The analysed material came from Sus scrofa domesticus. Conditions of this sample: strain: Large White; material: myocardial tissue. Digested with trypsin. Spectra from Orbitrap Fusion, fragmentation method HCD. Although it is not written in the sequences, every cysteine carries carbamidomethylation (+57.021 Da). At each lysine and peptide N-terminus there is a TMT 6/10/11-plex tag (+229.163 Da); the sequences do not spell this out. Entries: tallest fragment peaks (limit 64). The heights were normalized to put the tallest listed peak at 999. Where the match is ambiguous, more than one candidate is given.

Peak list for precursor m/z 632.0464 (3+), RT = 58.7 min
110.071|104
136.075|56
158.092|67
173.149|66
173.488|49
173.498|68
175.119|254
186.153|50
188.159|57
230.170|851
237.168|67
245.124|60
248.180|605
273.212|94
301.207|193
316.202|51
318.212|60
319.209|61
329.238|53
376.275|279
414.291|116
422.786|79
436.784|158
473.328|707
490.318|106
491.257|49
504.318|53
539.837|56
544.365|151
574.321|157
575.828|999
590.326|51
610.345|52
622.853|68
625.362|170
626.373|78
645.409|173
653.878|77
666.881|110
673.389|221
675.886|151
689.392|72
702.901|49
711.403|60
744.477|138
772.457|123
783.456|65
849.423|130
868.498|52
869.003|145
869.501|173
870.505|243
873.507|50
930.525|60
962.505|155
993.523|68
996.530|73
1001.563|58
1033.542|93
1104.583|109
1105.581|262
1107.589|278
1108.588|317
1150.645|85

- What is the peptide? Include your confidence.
  VKGEYDVTAPK (0.99)

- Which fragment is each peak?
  {"136.075": "imm. Y", "230.170": "whole tag", "237.168": "y(2)(2+)", "329.238": "b(1)", "376.275": "y(1)", "436.784": "b(4)(2+)", "473.328": "y(2)", "544.365": "y(3)", "575.828": "b(6)(2+)", "625.362": "b(7)(2+)", "626.373": "p-17(3+)", "645.409": "y(4)", "666.881": "b(8)-18(2+)", "675.886": "b(8)(2+)", "711.403": "b(9)(2+)", "744.477": "y(5)", "783.456": "y(10)(2+)", "1150.645": "b(6)"}

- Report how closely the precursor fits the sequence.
  Compared with the calculated m/z (632.0466), the error amounts to -0.3 ppm.

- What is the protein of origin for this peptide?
  AHNAK nucleoprotein (AHNAK, A0ABB5UP96), residues 711 to 721; it is shared, with other genes numbering 17.

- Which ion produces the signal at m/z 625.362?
  Ion b(7)(2+) is the peak at m/z 625.362: the first 7 residues (VKGEYDV), charge 2+.